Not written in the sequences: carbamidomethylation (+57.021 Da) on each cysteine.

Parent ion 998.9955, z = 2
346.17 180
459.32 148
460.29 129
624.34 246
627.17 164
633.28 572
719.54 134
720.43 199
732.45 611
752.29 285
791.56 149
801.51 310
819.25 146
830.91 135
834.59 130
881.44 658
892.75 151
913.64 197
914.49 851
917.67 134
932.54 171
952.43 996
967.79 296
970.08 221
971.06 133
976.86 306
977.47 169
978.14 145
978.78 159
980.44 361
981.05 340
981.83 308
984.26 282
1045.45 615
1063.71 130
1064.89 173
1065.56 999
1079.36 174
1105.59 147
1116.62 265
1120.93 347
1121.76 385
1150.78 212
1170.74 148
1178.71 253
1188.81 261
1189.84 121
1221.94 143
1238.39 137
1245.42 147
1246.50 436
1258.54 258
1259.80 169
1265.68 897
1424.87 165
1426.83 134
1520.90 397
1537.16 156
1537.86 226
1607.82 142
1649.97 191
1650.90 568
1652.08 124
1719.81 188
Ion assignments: y9 1065.56, y8 952.43, y11 1265.68, b8-H2O 914.49, y7 881.44, b9 1045.45, b6 732.45, b5 633.28, b13 1520.90, b7-H2O 801.51, y6 752.29, b10 1116.62, y10 1178.71, y5 624.34, b15 1719.81, b8 932.54, y4-H2O 459.32, b7 819.25
Best match: [Carbamyl]-NFEQAVSIIAEQFQAMK
Probability: 0.90
Precursor error: +2.0 ppm | Cleavages seen: 10 of 16 | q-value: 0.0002 | Taxon: Bacillus subtilis | Observed mass: 1995.976 Da

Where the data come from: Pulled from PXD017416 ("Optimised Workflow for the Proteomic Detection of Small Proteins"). The biological material was derived from Bacillus subtilis subsp. subtilis str. 168. Cleaved with trypsin. The fragmentation method was CID. Low-resolution MS/MS; allow 0.5 m/z on fragment masses.